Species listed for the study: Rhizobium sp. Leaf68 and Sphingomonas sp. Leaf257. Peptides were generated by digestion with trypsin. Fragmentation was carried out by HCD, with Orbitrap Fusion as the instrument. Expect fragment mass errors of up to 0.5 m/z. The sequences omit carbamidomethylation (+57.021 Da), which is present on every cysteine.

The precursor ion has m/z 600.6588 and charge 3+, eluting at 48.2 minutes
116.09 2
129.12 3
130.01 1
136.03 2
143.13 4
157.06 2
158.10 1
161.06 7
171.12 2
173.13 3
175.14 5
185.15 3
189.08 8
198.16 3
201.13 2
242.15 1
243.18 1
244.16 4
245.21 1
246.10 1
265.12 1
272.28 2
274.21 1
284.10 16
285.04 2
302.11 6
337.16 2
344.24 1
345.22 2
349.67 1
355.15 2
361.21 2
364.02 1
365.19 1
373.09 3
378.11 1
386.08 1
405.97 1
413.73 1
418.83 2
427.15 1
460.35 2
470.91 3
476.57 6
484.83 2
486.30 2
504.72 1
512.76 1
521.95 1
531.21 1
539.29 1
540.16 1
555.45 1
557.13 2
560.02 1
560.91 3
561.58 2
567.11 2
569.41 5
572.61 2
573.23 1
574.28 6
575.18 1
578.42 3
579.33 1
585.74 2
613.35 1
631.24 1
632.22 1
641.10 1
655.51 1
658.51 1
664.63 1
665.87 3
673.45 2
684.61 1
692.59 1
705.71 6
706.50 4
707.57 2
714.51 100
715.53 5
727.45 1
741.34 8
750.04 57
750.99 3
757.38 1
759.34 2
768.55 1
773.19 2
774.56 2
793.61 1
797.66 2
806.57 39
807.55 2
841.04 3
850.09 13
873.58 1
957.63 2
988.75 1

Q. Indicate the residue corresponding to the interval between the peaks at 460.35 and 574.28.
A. A difference of 113.93 is observed; it matches asparagine (N), residue mass 114.04.

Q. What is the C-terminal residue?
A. Arginine [R].

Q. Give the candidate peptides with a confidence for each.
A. {"TSIAPGERDVTVNVSVR": 0.99}

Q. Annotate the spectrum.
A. 714.51 is y13 2+, 750.04 is y14 2+, 806.57 is y15 2+, 284.10 is b3-H2O, 850.09 is y16 2+, 189.08 is b2, 161.06 is a2, 302.11 is b3, 574.28 is y5, 175.14 is y1, 373.09 is b4, 665.87 is y12 2+, 157.06 is y1-H2O, 345.22 is a4, 355.15 is b4-H2O, 460.35 is y4, 575.18 is y5 isotope

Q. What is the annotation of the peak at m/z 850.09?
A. The signal at m/z 850.09 corresponds to y16 2+, namely the last 16 residues (SIAPGERDVTVNVSVR), charge 2+.

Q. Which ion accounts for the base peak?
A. That peak, m/z 714.51, is y13 2+: the last 13 residues (PGERDVTVNVSVR), charge 2+.